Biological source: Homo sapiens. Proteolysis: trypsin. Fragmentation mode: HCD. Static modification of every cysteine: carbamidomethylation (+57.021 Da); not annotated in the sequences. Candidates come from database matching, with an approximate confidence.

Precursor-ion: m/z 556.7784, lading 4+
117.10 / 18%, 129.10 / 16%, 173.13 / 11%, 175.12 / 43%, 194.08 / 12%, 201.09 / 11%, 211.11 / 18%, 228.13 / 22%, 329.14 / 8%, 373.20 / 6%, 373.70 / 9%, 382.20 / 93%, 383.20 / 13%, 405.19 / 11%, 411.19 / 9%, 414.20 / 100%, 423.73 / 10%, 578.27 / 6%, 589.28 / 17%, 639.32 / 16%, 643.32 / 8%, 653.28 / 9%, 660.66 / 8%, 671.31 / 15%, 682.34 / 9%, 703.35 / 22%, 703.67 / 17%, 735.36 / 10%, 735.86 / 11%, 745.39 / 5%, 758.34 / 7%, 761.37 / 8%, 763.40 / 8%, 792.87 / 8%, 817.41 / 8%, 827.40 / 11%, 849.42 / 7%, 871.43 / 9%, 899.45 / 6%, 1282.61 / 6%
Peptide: VQEAVLDKWVNDPHRM(+15.99)DR
Estimated confidence: good
Could also be: none in contention
PTMs: oxidation on M16; Mass error: -0.4 ppm; Share of listed intensity explained: 64%; Protein match: Golgi phosphoprotein 3 (GOLPH3, Q9H4A6); Taxon: Homo sapiens; Order taken from the database: V1-Q2, E3-V5, V10-D12, P13-D17
Fragment assignments: 175.12 -> y1; 201.09 -> internal EA; 211.11 -> b2-NH3; 228.13 -> b2; 329.14 -> internal QEA; 382.20 -> y6-CH4SO(2+); 405.19 -> y6-H2O(2+); 411.19 -> b4-NH3; 414.20 -> y6(2+); 578.27 -> y9(2+); 653.28 -> internal PHRM(+15.99)D; 671.31 -> y10(2+); 735.36 -> y11(2+); 735.86 -> y11(2+) 13C; 763.40 -> y6-CH4SO; 792.87 -> y12(2+); 817.41 -> y13-CH4SO(2+); 827.40 -> y6; 849.42 -> y13(2+)